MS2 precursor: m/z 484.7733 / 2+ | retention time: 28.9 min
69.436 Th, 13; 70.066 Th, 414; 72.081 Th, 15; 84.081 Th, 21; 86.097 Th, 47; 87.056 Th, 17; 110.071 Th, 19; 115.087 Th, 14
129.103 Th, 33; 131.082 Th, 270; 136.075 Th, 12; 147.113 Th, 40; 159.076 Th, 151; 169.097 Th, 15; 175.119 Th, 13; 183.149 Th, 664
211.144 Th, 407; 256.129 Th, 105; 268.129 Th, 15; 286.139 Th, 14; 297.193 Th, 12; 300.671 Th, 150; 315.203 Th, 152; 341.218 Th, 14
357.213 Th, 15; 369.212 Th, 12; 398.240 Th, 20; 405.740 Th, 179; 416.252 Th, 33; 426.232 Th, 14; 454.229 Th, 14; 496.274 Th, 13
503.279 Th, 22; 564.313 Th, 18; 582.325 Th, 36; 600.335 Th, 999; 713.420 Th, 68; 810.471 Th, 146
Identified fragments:
70.066  Imm-P
84.081  Imm-K-NH3
86.097  Imm-L/I
129.103  y1-H2O
131.082  a2
147.113  y1
159.076  b2
169.097  int AP
183.149  int PL-CO
211.144  int PL
256.129  b3
268.129  int PST-H2O
286.139  int PST
297.193  y3-H2O
300.671  y6²⁺
315.203  y3
341.218  a4
357.213  y7²⁺
369.212  b4
398.240  y4-H2O
405.740  y8²⁺
416.252  y4
454.229  int PSTPA
496.274  int PLPST
503.279  y5
582.325  y6-H2O
600.335  y6
713.420  y7
810.471  y8
Peptide candidates:
1) SAPLPSTPAK (prob. 99%)
Modifications: none; Error: -1.9 ppm; Intensity explained: 97%; Cleavages seen: 7 of 9; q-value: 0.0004; Measured neutral mass: 967.532 Da; Residues whose order the peaks leave open: S1-A2, P8-A9

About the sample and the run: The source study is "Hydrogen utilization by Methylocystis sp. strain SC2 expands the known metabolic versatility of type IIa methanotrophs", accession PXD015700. Sample source (organism): Methylocystis hydrogenophila. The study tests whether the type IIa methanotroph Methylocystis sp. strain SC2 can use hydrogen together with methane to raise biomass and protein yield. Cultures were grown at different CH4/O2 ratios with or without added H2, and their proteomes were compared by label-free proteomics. Sample details: strain: SC2; material: cells. The enzyme used for digestion was trypsin. The instrument in this experiment was Q Exactive.